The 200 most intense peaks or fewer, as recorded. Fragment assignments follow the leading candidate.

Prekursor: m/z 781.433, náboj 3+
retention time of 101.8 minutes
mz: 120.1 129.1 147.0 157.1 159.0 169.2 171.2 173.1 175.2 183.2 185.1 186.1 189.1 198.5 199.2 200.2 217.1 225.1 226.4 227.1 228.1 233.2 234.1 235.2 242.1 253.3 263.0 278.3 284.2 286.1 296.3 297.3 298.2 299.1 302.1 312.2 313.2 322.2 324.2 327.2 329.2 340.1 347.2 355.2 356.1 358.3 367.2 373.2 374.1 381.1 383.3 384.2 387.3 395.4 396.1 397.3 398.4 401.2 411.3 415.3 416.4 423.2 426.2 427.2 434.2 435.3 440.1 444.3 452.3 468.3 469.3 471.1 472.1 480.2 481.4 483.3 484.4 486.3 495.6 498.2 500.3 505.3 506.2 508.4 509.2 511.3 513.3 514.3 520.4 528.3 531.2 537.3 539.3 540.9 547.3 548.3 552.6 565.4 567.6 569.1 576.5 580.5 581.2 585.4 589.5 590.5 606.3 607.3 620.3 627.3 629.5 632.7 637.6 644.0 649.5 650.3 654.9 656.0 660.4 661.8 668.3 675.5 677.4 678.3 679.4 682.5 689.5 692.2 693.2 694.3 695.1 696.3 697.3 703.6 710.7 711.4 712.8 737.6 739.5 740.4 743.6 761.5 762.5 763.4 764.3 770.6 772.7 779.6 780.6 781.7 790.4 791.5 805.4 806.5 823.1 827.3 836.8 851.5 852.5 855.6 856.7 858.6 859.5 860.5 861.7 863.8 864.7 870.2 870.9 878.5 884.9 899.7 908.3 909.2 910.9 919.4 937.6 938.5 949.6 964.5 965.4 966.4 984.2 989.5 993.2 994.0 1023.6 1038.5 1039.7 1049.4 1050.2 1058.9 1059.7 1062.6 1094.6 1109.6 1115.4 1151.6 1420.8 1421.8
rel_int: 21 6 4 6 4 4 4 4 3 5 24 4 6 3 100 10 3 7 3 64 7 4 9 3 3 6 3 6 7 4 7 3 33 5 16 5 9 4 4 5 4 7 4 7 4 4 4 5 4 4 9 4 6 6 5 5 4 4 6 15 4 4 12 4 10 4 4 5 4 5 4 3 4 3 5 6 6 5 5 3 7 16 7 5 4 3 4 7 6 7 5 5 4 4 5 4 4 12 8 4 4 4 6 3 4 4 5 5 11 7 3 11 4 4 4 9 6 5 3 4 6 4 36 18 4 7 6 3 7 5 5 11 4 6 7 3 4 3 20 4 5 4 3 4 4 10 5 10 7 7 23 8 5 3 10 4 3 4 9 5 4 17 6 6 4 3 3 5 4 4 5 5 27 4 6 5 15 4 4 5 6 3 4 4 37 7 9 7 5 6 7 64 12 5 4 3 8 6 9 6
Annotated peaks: 147.0 = y1; 234.1 = y2; 347.2 = y3; 434.2 = y4; 505.3 = y5; 620.3 = y6; 677.4 = y7; 790.4 = y8; 937.6 = y9; 1038.5 = y10; 1109.6 = y11; 1420.8 = y14; 823.1 = y16^2; 858.6 = y17^2; 908.3 = y18^2; 993.2 = y20^2; 1058.9 = y21^2; 1115.4 = y22^2; 227.1 = b2; 358.3 = b3; 415.3 = b4; 528.3 = b5; 627.3 = b6; 770.6 = y15-H2O^2; 199.2 = a2; 120.1 = F immonium; 416.4 = b4 iso1; 435.3 = y4 iso1; 506.2 = y5 iso1; 678.3 = y7 iso1; 791.5 = y8 iso1; 938.5 = y9 iso1; 1039.7 = y10 iso1; 1421.8 = y14 iso1
Peptide candidates:
* LLMGLVASHPITATFIGDASLSK (prob. 0.99)
Mods: none; Molecular formula: C106H176N26O31S; Matched intensity: 39%; Backbone bonds with an ion: 19 of 22; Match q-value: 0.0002; Protein match: 3-phosphoshikimate 1-carboxyvinyltransferase (aroA, A0ABU5LTE2); Protein positions: 105-127; Neutral mass: 2341.277 Da; Stretches of unproven order: S8-H9, P10-T12

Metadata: Organisms in this study: Rhizobium sp. Leaf68 and Sphingomonas sp. Leaf257. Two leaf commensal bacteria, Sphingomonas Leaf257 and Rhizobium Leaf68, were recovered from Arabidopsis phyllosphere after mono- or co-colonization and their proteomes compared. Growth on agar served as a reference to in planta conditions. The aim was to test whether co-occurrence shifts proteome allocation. Peptides were generated by digestion with trypsin. Note that the data were acquired on Orbitrap Fusion with HCD fragmentation. Fragments were measured at unit resolution, so match them within 0.5 m/z.